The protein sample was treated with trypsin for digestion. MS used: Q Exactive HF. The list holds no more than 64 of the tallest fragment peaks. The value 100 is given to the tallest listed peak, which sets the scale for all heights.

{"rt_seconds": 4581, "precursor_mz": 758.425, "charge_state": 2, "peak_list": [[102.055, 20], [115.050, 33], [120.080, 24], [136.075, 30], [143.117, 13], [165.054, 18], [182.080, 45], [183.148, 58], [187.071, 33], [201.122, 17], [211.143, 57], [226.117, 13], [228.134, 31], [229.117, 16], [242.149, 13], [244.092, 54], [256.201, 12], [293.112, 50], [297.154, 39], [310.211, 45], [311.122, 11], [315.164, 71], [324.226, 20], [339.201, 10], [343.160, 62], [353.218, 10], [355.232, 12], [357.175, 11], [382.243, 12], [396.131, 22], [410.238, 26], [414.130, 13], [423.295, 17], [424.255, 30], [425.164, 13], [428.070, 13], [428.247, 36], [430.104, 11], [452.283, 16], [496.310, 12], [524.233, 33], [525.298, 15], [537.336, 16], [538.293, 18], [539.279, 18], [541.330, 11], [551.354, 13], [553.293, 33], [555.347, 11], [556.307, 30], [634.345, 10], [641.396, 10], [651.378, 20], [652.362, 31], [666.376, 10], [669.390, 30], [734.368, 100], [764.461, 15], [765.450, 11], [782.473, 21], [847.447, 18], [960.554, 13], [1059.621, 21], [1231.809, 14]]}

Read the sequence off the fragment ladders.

With m/z 758.425 and charge 2+, the precursor has a neutral mass of 1514.835 Da.

Reading from the C-terminal end, the y series starts at water plus a proton (19.018):
y1 182.080: +163.062 = Y
y2 311.122: +129.042 = E
y ion 425.164: +114.042 = a mass that would fit N, or G + G
y ion 524.233: +99.069 = V
y ion 734.368: +210.135 = a gap, perhaps L/I + P
y ion 847.447: +113.079 = L/I
The gap from the last y ion to the whole peptide (MH+) is 668.40, which corresponds to an unassigned stretch

b ladder from the N-terminus, baseline proton = 1.007:
b2 228.134: +227.127 = a gap, perhaps A + R, or L/I + N, or Q + V
b3 315.164: +87.030 = S
b4 428.247: +113.083 = L/I
b5 541.330: +113.083 = L/I
b ion 669.390: +128.060 = a gap, perhaps Q, or A + G
b ion 782.473: +113.083 = L/I

Together the steps give [gap 227.127]SLL[gap 128.060]L[gap 210.135]V[gap 114.042]EY, with each open stretch written as its mass. Mass does not tell L from I, so L stands for either.

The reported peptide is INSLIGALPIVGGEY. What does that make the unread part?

227.127 = IN (calculated 227.127)
128.060 = GA (calculated 128.059)
210.135 = PI (calculated 210.137)
114.042 = GG (calculated 114.043)
Its calculated mass is 1514.834 Da, and the precursor gives 1514.835.

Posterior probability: 99%
What each peak is: 734.368 is y7, 315.164 is b3, 343.160 is int(VGGE), 183.148 is int(LP-CO), 211.143 is int(LP), 244.092 is int(GGE), 293.112 is y2-H2O, 182.080 is y1, 310.211 is int(PIV), 297.154 is b3-H2O, 428.247 is b4, 553.293 is int(PIVGGE), 524.233 is y5, 187.071 is int(GE), 115.050 is int(GG), 652.362 is b7-NH3, 228.134 is b2, 424.255 is int(PIVGG), 136.075 is Imm-Y, 669.390 is b7, 410.238 is b4-H2O, 782.473 is b8, 102.055 is Imm-E, 324.226 is int(LPI), 651.378 is b7-H2O, 847.447 is y8, 201.122 is int(SL), 423.295 is int(LPIV), 764.461 is b8-H2O, 242.149 is int(IGA), 425.164 is y4, 355.232 is int(LIGA), 311.122 is y2, 541.330 is b5, 765.450 is b8-NH3, 339.201 is int(GALP), 641.396 is a7